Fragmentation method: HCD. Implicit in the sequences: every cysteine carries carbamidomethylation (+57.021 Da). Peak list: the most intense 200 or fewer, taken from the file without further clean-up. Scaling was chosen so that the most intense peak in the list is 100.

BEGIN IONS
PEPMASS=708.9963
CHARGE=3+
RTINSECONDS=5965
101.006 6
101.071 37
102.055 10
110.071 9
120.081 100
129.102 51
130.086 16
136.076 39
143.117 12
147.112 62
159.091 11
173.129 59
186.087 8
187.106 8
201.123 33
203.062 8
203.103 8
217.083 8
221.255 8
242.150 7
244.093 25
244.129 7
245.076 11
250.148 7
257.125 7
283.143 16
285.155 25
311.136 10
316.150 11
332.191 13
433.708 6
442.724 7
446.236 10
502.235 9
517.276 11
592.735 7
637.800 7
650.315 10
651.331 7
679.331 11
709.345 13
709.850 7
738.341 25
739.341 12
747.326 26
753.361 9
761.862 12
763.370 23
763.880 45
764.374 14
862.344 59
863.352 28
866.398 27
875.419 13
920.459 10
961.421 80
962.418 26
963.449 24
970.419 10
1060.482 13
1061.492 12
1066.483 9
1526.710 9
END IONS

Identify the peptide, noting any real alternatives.
- FYDQALQQAVVDDDANNAK	confident

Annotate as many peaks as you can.
imm(Q) at 101.07, imm(F) at 120.08, y_1-H2O+ at 129.10, y_1-NH3+ at 130.09, imm(Y) at 136.08, y_1+ at 147.11, internal AN at 186.09, y_2-NH3+ at 201.12, internal LQ at 242.15, internal DQ at 244.09, internal QQ at 257.13, a_2+ at 283.14, b_2+ at 311.14, y_3+ at 332.19, y_4+ at 446.24, y_5+ at 517.28, b_6+ at 738.34, b_6+ isotope at 739.34, y_7+ at 747.33, y_8+ at 862.34, y_8+ isotope at 863.35, b_7+ at 866.40, y_9+ at 961.42, y_9+ isotope at 962.42, y_10+ at 1060.48, y_10+ isotope at 1061.49

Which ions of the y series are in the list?
y1, y3, y4, y5, y7, y8, y9 and y10.

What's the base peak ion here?
The peak at m/z 120.081 comes from imm(F), that is, the immonium ion of phenylalanine.

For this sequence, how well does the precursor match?
m/z calculated: 708.9993. Resulting error: -4.2 ppm.